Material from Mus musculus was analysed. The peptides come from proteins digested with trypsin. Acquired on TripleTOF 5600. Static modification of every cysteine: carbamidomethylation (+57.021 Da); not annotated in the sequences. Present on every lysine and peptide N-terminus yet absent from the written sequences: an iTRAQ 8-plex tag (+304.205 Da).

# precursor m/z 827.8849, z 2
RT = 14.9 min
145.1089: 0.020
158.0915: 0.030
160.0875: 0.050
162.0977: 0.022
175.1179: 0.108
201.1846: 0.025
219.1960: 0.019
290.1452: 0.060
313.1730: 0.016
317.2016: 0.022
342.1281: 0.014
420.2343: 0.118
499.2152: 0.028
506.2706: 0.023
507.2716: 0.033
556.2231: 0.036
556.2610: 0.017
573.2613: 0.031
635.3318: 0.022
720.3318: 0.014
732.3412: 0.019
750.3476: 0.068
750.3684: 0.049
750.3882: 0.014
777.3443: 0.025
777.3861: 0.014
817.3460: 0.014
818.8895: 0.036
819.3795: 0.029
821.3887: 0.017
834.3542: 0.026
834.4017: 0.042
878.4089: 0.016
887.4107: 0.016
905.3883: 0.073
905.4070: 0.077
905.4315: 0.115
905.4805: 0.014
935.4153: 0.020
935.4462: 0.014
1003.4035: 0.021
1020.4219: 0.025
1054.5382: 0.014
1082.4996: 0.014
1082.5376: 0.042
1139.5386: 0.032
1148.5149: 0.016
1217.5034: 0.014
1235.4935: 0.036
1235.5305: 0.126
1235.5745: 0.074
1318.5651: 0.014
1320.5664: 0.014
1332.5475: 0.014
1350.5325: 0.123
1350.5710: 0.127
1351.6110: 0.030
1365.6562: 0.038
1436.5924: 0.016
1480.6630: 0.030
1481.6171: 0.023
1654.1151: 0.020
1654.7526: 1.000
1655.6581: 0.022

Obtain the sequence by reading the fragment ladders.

At charge 2+, a precursor m/z of 827.8849 gives a neutral mass of 1653.755 Da.

From the C-terminus, the y series, with water plus one proton (19.018) as its origin:
y1 175.1179: +156.1001 = R
y2 290.1452: +115.0273 = D
y(n) 573.2613: +283.1161 = a gap consistent with P + W
y(n) 720.3318: +147.0705 = F
y(n) 777.3443: +57.0125 = G
y(n) 905.4070: +128.0627 = a gap consistent with Q, or A + G
y(n) 1020.4219: +115.0149 = D
y(n) 1235.5305: +215.1086 = a gap consistent with N + T, or Q + S
MH+ - last y ion: 419.23 = D with the terminal +304.21

With a proton (1.007) as the starting point, the b ladder from the N-terminus reads:
b1 420.2343: +419.2270 = D with the terminal +304.21
b2 507.2716: +87.0373 = S
b3 635.3318: +128.0602 = Q
b4 750.3476: +115.0158 = D
b5 821.3887: +71.0411 = A
b6 878.4089: +57.0202 = G
b7 935.4462: +57.0373 = G
b8 1082.4996: +147.0534 = F
b9 1139.5386: +57.0390 = G
b(n) 1480.6630: +341.1244 = a gap, left open
From: last b ion; to: whole peptide (MH+ - H2O); difference: 156.09 = R

Across the two ladders, b 1139.5386 to the complement of y 290.1452: 226.09 = a gap consistent with E + P

These singly charged ions give only part of the sequence: DSQDAGGFG[226.09 Da]DR.

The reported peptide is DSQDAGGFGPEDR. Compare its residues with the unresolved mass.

The gap of 226.09 is PE, calculated 226.095.
Calculated mass 1653.754 Da; observed 1653.755 Da.

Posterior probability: 0.99
Interpreted peaks: 158.0915: y1-17, 175.1179: y1, 290.1452: y2, 342.1281: int PED, 420.2343: b1, 499.2152: y4-17, 507.2716: b2, 573.2613: y5, 635.3318: b3, 720.3318: y6, 732.3412: b4-18, 750.3476: b4, 777.3443: y7, 817.3460: y8-17, 818.8895: precursor-18^2, 819.3795: precursor-17^2, 821.3887: b5, 878.4089: b6, 887.4107: y9-18, 905.4070: y9, 935.4462: b7, 1003.4035: y10-17, 1020.4219: y10, 1082.4996: b8, 1139.5386: b9, 1148.5149: y11, 1217.5034: y12-18, 1235.5305: y12, 1480.6630: b12, 1654.7526: precursor